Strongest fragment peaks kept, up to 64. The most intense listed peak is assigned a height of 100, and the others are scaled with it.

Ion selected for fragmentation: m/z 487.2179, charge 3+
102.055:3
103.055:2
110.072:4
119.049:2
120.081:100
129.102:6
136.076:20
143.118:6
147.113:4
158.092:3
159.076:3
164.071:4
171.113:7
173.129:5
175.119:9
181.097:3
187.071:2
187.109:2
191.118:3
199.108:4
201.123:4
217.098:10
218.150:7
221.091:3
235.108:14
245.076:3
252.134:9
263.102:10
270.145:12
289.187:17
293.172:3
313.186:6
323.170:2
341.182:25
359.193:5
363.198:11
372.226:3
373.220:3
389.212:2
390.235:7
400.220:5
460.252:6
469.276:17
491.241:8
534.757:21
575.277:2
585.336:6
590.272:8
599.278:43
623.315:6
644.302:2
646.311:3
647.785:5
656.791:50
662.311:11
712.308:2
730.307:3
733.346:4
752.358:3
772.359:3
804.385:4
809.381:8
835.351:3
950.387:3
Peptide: FDESYRPSDSTR, probability 99%
Molecular formula: C61H90N18O24; Matched intensity: 56%; Source protein: DUF1852 domain-containing protein (Pden_1354, A1B1R2); Organism: Paracoccus denitrificans; Neutral mass: 1458.632 Da; Residues whose order the peaks leave open: Y5-R6, P7-D9, S10-T11
Ion assignments: {"Imm-E": 102.055, "Imm-F": 120.081, "Imm-Y": 136.076, "y1-NH3": 158.092, "y1": 175.119, "a2": 235.108, "internal DE": 245.076, "b2": 263.102, "y3": 363.198, "y8^2+": 491.241, "y9^2+": 534.757, "y10-H2O^2+": 590.272, "y10^2+": 599.278, "y6-H2O": 644.302, "y11-H2O^2+": 647.785, "y11^2+": 656.791, "y6": 662.311}

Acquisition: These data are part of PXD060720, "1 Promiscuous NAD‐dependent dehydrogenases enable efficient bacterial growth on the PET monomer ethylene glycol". Sample species: Paracoccus denitrificans SD1. Recorded for this sample: material: cells. Proteins were subjected to digestion with trypsin. Run on Orbitrap Exploris 480, fragmented with HCD.